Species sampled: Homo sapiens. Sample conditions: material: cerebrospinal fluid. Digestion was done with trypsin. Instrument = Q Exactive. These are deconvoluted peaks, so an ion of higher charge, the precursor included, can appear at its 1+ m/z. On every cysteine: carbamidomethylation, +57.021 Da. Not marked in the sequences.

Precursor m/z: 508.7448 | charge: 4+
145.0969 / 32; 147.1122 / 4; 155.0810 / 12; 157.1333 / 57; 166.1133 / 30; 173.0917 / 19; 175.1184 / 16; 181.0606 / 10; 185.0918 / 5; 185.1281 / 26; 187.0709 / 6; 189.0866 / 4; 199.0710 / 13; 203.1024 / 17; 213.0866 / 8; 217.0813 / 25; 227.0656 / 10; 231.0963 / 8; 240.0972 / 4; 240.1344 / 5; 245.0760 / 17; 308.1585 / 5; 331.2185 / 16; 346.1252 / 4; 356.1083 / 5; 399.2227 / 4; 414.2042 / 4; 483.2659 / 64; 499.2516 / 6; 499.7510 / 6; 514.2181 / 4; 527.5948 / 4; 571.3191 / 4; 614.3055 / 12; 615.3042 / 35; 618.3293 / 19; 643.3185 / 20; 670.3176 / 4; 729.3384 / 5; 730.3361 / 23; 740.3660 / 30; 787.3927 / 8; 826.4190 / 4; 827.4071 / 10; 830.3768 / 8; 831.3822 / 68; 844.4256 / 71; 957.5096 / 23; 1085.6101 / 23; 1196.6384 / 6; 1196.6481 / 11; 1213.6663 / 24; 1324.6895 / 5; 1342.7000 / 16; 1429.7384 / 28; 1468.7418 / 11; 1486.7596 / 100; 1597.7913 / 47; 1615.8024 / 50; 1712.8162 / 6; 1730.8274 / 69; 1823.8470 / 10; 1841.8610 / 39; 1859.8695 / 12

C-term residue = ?
Arginine, i.e. R.

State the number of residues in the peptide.
Its length is 18 residues.

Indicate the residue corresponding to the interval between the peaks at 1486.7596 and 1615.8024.
Between the peaks lies a gap of 129.0428, matching glutamate (E), for which the residue mass is 129.0426.

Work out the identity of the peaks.
mz,ion
145.0969,a2
155.0810,b2-H2O
166.1133,y2(2+)
173.0917,b2
175.1184,y1
187.0709,int. EG
189.0866,int. SE-CO
199.0710,int. SE-H2O
203.1024,int. TE-CO
213.0866,int. TE-H2O
217.0813,int. SE
227.0656,int. ED-H2O
231.0963,int. TE
245.0760,int. ED
331.2185,y2
346.1252,int. TED
414.2042,y7-NH3(2+)
618.3293,y5
670.3176,int. PEATN[Deamidated]R
826.4190,y7-H2O
827.4071,y7-NH3
844.4256,y7
957.5096,y8
1085.6101,y9
1196.6384,y10-NH3
1213.6663,y10
1324.6895,y11-H2O
1342.7000,y11
1429.7384,y12
1468.7418,y13-H2O
1486.7596,y13
1597.7913,y14-H2O
1615.8024,y14
1712.8162,y15-H2O
1730.8274,y15
1841.8610,y16-H2O
1859.8695,y16

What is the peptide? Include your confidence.
ATEDEGSEQKIPEATN[Deamidated]RR (confident, 99%)

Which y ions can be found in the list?
y1, y2, y5, y7, y8, y9, y10, y11, y12, y13, y14, y15 and y16.